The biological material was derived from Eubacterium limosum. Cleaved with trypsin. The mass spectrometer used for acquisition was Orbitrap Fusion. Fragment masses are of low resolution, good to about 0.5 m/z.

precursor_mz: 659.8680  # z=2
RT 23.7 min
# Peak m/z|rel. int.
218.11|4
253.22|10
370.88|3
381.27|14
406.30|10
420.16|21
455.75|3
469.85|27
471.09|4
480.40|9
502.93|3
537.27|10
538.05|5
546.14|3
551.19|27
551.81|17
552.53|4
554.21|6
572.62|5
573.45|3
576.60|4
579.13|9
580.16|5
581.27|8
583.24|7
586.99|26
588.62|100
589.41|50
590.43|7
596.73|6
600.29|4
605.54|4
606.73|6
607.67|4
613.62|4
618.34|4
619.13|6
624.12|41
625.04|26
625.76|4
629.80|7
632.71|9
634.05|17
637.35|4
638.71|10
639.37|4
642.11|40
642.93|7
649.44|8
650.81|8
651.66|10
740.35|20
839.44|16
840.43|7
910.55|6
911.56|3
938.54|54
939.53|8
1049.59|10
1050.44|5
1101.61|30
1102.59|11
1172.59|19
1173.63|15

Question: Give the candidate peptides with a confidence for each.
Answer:
  LRHFGEVVYAK	firm, 99%

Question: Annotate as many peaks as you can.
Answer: 218.11 = y2; 253.22 = b2-NH3; 381.27 = y3; 469.85 = b8²⁺; 480.40 = y4; 537.27 = b4-NH3; 554.21 = b4; 586.99 = b10²⁺; 650.81 = precursor-H2O²⁺; 740.35 = b6; 839.44 = b7; 840.43 = b7+i; 910.55 = a8; 938.54 = b8; 939.53 = b8+i; 1049.59 = y9; 1050.44 = y9+i; 1101.61 = b9; 1102.59 = b9+i; 1172.59 = b10; 1173.63 = b10+i

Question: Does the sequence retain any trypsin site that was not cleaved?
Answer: Total missed: 1 (after R2).

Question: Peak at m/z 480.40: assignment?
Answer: The peak at m/z 480.40 belongs to y4, i.e. the last 4 residues (VYAK), charge 1+.

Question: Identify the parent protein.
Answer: CO-methylating acetyl-CoA synthase (acsB, A0AAC9W319), residues 426 to 436; it is shared, with other genes numbering 1.

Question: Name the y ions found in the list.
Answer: y2, y3, y4 and y9.